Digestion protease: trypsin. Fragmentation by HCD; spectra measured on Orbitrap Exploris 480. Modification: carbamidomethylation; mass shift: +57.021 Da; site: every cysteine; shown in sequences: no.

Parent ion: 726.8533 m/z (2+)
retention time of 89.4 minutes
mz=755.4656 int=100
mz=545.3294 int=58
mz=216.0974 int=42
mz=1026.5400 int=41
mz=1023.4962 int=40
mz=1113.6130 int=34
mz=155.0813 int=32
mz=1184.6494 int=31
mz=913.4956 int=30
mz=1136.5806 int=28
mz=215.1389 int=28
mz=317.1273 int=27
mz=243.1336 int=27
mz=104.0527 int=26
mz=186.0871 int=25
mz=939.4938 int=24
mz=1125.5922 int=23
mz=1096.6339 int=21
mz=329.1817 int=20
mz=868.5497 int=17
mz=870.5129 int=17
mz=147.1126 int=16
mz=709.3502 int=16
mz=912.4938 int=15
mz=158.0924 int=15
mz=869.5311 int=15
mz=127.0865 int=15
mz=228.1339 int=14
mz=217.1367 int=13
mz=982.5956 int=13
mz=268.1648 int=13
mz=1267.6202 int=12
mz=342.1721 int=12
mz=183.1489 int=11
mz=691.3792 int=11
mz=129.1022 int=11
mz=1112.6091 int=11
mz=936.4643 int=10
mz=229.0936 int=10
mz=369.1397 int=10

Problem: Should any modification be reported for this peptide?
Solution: None.

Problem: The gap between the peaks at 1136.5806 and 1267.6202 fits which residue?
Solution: Gap of 131.0396 observed, consistent with residue mass 131.0405 for methionine (M).

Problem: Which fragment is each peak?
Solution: 147.11 is y1 +K; 691.38 is y6; 936.46 is y8 +NM; 1023.50 is y9 +S; 1136.58 is y10 +L; 1267.62 is y11 +M; 186.09 is b2 +NA; 317.13 is b3 +M; 129.10 is y1-H2O; 158.09 is a2; 104.05 is immonium M

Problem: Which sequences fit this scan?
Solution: NAMLSNMACSLIK
Estimated confidence: very high, 99%
Could also be: nothing close
Probably co-isolated: ELLNNLPIPTTVK/2 at m/z 726.42, with 243.13 is b2; 545.33 is y5; 755.47 is y7; 868.55 is y8; 982.60 is y9; 1096.63 is y10